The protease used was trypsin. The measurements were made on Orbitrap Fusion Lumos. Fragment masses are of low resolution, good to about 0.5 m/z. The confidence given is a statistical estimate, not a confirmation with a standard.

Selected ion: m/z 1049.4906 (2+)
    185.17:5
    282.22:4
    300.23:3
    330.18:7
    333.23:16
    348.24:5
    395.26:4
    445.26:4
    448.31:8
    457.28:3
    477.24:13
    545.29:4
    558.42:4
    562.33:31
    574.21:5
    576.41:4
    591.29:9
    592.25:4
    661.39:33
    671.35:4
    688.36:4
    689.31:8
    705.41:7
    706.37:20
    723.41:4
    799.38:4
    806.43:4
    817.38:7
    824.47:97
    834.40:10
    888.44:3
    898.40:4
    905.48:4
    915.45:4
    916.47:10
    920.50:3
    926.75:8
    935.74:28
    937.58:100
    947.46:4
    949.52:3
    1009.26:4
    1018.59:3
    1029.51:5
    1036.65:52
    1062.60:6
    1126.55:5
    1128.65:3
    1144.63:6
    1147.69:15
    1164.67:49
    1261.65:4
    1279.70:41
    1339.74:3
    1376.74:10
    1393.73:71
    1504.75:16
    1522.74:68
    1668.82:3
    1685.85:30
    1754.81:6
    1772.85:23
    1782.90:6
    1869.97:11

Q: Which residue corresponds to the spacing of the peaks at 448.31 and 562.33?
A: They sit 114.02 apart, and that matches asparagine (N) (residue mass 114.04).

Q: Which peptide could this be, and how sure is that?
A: IDPSYENDQVIYVNDASR (99%)

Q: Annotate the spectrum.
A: 937.58 (y8); 824.47 (y7); 1393.73 (y12); 1522.74 (y13); 1036.65 (y9); 1164.67 (y10); 1279.70 (y11); 661.39 (y6); 562.33 (y5); 1685.85 (y14); 935.74 (y16(2+)); 1772.85 (y15); 1504.75 (y13-H2O); 333.23 (y3); 1147.69 (y10-NH3); 1869.97 (y16); 916.47 (b8-H2O); 834.40 (y14-H2O(2+)); 1376.74 (y12-NH3); 448.31 (y4); 705.41 (b6); 1062.60 (b9); 1754.81 (y15-H2O); 1144.63 (b10-NH3); 395.26 (b4-H2O); 545.29 (y5-NH3); 558.42 (b5-H2O); 1261.65 (y11-H2O); 806.43 (y7-H2O); 576.41 (b5); 920.50 (y8-NH3); 1668.82 (y14-NH3); 1018.59 (y9-H2O)

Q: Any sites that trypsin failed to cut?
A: No site was missed.

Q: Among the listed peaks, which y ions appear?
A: y3, y4, y5, y6, y7, y8, y9, y10, y11, y12, y13, y14, y15 and y16.